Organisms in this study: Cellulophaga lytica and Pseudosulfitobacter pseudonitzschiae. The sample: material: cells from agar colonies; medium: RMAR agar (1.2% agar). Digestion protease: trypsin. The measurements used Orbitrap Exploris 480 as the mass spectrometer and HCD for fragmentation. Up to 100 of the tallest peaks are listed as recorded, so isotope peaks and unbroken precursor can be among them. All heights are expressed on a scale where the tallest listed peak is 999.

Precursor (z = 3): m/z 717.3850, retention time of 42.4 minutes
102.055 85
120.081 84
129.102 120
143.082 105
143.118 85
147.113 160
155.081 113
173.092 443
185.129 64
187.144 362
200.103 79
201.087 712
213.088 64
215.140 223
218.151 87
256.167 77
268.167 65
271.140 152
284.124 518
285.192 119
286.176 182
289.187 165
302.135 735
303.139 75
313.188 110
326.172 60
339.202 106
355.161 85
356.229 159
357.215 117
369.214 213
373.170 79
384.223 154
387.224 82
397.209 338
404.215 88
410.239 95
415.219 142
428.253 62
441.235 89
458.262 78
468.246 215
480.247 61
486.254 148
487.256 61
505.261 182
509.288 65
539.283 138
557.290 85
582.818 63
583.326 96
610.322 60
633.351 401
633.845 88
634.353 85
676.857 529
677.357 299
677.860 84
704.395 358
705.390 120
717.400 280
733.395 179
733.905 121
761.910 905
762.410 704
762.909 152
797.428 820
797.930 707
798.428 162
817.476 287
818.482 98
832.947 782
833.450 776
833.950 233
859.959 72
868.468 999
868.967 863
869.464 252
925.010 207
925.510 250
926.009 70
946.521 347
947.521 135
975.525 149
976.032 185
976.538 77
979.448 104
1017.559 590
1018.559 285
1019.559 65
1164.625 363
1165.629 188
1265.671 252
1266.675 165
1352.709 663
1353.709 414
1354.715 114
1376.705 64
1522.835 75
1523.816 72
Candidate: AETLAAAGISTFAELAKTDAAK (99%)
Mods: none; Elemental formula: C94H156N24O33; Calculated monoisotopic mass: 2149.1267 Da; Mass error: +3.0 ppm; Share of listed intensity explained: 89%; From protein: Large ribosomal subunit protein bL21 (rplU, F0RE87); Position in protein: 147-168; Measured neutral mass: 2149.133 Da; Termini: one end was not made by the enzyme; Order taken from the database: A1-E2
Identified fragments:
y18++ 868.468
y15++ 761.910
y18++ isotope 868.967
y16++ 797.428
y17++ 832.947
y17++ isotope 833.450
b3 302.135
b2 201.087
y16++ isotope 797.930
y15++ isotope 762.410
y13 1352.709
y10 1017.559
y13++ 676.857
b3-H2O 284.124
a2 173.092
y13 isotope 1353.709
y6 633.351
y11 1164.625
internal TL-CO 187.144
y7 704.395
y9 946.521
b4-H2O 397.209
y13++ isotope 677.357
y8 817.476
y10 isotope 1018.559
y12 1265.671
y18++ 2nd isotope 869.464
y19++ isotope 925.510
y17++ 2nd isotope 833.950
internal TL 215.140
b5-H2O 468.246
y19++ 925.010
y11 isotope 1165.629
y20++ isotope 976.032
internal TLA 286.176
y5 505.261
y14++ 733.395
y3 289.187
y12 isotope 1266.675
y16++ 2nd isotope 798.428
y1 147.113
y15++ 2nd isotope 762.909
internal AAAG 271.140
y20++ 975.525
b5 486.254
b4 415.219
b6-H2O 539.283
y9 isotope 947.521
y1-H2O 129.102
internal TLAA 357.215
y13 2nd isotope 1354.715
internal AAGI 313.188
internal AA 143.082
y8 isotope 818.482
y4 404.215
y2 218.151
Imm-E 102.055
y6 isotope 634.353
b6 557.290
Imm-F 120.081
y13++ 2nd isotope 677.860
a4 387.224
internal AAG 200.103
a5 458.262
y20++ 2nd isotope 976.538
internal LAA 256.167
b3 isotope 303.139
y18-NH3++ 859.959
y19++ 2nd isotope 926.009
y10 2nd isotope 1019.559
y10++ 509.288
internal TLA-H2O 268.167
internal LA 185.129
y11++ 582.818
b5 isotope 487.256
b7-H2O 610.322